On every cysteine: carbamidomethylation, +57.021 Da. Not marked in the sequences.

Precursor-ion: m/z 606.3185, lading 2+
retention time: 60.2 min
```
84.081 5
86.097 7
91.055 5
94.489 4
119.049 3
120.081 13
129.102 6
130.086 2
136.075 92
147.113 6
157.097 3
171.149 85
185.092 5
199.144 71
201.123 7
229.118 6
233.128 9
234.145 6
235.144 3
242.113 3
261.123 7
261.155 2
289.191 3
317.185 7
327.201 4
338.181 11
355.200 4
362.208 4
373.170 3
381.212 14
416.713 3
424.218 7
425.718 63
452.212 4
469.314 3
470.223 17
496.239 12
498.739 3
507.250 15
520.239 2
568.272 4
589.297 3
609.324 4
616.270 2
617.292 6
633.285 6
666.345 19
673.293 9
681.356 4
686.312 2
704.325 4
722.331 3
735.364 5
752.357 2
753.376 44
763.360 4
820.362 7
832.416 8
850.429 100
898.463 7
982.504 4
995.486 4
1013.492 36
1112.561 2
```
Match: VVYPSGLDFSK (prob. 99%)
PTMs: none | Chemical formula: C57H86N12O17 | Monoisotopic mass: 1210.6234 Da | Matched intensity: 86% | Bonds covered: 10 of 10 | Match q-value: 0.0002 | Protein: Putative outer membrane receptor (PBR_0299, D8E075) | Residues: 727-737
Peak assignments:
147.113 → y(1)
234.145 → y(2)
381.212 → y(3)
496.239 → y(4)
609.324 → y(5)
666.345 → y(6)
753.376 → y(7)
850.429 → y(8)
425.718 → y(8)++
1013.492 → y(9)
507.250 → y(9)++
1112.561 → y(10)
199.144 → b(2)
362.208 → b(3)
129.102 → y(1)-H2O
130.086 → y(1)-NH3
735.364 → y(7)-H2O
832.416 → y(8)-H2O
416.713 → y(8)-H2O++
995.486 → y(9)-H2O
498.739 → y(9)-NH3++
171.149 → a(2)
157.097 → int(PS-CO)
185.092 → int(PS)
201.123 → int(LD-CO)
229.118 → int(LD)
233.128 → int(YP-CO)
242.113 → int(PSG)
261.123 → int(YP)
355.200 → int(PSGL)
373.170 → int(SGLD)
470.223 → int(PSGLD)
617.292 → int(PSGLDF)
84.081 → K-NH3 immonium
86.097 → L/I immonium
120.081 → F immonium
136.075 → Y immonium

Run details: Taxon: Segatella baroniae B14. Recorded for this sample: strain: B14; material: cells; medium: M2-B. Digested with trypsin. Tandem mass spectra were obtained on Q Exactive HF by means of HCD fragmentation.